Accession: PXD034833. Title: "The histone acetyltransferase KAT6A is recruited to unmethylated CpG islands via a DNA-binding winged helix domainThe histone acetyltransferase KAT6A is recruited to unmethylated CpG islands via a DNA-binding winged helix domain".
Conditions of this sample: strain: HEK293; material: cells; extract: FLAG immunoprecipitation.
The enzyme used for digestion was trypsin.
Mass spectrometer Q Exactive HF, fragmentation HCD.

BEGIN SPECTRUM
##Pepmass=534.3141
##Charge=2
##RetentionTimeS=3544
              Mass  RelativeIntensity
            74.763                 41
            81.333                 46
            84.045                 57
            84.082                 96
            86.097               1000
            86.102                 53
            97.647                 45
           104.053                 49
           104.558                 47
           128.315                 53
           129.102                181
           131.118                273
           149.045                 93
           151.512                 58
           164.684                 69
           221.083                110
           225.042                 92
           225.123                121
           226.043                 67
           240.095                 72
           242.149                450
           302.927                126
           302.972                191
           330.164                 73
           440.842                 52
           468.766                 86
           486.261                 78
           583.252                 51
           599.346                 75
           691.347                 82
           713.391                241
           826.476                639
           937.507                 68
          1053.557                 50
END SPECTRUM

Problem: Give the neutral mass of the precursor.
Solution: Multiplying (m/z − 1.00728) by 2 gives a neutral mass of 1066.614 Da.

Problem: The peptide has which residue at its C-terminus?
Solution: Aspartate, i.e. D.

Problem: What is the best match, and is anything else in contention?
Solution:
  LQLNLRPVD - 0.99

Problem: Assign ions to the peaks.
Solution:
84.045 → immonium Q-NH3
86.097 → immonium L/I
225.123 → b2-NH3
242.149 → b2
330.164 → y3
468.766 → y8-H2O++
486.261 → y4
599.346 → y5
713.391 → y6
826.476 → y7
937.507 → y8-NH3

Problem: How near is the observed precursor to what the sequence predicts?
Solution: Error in ppm: +0.1 (calculated m/z 534.3140).

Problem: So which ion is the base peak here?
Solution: Ion immonium L/I is the peak at m/z 86.097: the immonium ion of leucine or isoleucine.